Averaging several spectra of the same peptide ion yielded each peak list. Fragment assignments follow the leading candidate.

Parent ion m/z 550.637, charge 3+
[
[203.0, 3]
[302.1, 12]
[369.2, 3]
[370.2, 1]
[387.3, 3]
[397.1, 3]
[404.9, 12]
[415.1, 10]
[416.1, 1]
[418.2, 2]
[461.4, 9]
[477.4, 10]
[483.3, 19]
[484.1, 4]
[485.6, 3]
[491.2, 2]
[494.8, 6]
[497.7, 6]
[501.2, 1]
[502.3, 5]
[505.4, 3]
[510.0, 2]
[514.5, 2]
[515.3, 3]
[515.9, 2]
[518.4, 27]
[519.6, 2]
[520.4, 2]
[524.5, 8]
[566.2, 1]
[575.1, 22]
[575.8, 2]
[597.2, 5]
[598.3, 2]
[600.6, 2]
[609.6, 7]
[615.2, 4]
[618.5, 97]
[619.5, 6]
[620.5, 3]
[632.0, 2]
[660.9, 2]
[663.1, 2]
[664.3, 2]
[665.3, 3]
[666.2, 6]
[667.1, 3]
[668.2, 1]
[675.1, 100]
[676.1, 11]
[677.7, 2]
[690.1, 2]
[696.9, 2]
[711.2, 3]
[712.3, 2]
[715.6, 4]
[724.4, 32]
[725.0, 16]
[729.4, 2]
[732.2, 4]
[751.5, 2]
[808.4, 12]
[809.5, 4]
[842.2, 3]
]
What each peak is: 808.4 = y7+ | 404.9 = y7++ | 518.4 = y9++ +NL | 618.5 = y11++ +SL | 675.1 = y12++ +L | 724.4 = y13++ +V | 483.3 = y13+++ | 203.0 = b2+ +SD | 302.1 = b3+ +V | 415.1 = b4+ +L | 502.3 = b5+ +S | 615.2 = b6+ +L | 477.4 = y13-H2O+++ | 461.4 = y8++ or b9-H2O++ | 575.1 = y10++ or b11-H2O++ | 416.1 = b4+ isotope | 809.5 = y7+ isotope
Possible identities: {"SDVLSLNLPLNAHTR": 0.99}
PTMs: none
Cleavages seen: 6 of 14
From protein: Putative 2-hydroxyacid dehydrogenase UNK4.10 (SPAC2E11.10, O14075)
Organism: Schizosaccharomyces pombe
Stretches of unproven order: S1-D2, N7-L8, P9-R15

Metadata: Sampled organism(s): Schizosaccharomyces pombe. Fragmentation by CID. Expect fragment mass errors of up to 0.5 m/z.